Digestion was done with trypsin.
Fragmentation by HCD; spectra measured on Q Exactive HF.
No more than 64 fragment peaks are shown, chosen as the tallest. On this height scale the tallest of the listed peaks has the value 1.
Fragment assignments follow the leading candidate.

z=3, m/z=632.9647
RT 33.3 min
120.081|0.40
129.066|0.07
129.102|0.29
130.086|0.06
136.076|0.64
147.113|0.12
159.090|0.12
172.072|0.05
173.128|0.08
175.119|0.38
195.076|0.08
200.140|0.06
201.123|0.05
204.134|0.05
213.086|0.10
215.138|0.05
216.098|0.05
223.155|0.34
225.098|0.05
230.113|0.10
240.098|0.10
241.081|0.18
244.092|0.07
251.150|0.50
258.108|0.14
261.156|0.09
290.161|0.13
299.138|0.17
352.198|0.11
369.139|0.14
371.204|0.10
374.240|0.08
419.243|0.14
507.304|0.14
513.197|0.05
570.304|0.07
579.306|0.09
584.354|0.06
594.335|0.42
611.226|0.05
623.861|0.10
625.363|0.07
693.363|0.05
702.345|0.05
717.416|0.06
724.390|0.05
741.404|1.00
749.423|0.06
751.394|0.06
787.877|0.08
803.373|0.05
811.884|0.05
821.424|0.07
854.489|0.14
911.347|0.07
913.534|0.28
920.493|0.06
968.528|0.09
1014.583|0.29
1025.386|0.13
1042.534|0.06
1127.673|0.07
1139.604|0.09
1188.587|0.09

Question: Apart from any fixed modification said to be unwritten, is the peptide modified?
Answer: Nope.

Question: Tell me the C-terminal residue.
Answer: Arginine (R)

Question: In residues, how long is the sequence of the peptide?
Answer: A total of 16 residues.

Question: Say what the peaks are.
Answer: y1 at 175.12, y4 at 507.30, y5 at 594.34, y6 at 741.40, y6^2 at 371.20, y7 at 854.49, y8 at 968.53, y10 at 1139.60, y10^2 at 570.30, b2 at 258.11, y14-17^2 at 811.88, b2-18 at 240.10, b2-17 at 241.08, b3-17 at 369.14, b8-18 at 911.35, b9-18 at 1025.39, a2 at 230.11, int(GN) at 172.07, int(EN-28) at 216.10, int(EN) at 244.09, immonium F at 120.08

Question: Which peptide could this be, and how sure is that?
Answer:
* QEQENEGNNIFSGFKR [99%]

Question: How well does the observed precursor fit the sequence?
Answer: Since the calculated m/z is 632.9660, the error works out to -2.1 ppm.

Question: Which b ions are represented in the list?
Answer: b2.

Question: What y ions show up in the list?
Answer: y1, y4, y5, y6, y7, y8 and y10.

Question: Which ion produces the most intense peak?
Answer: It is y6 at m/z 741.404: the last 6 residues (FSGFKR), charge 1+.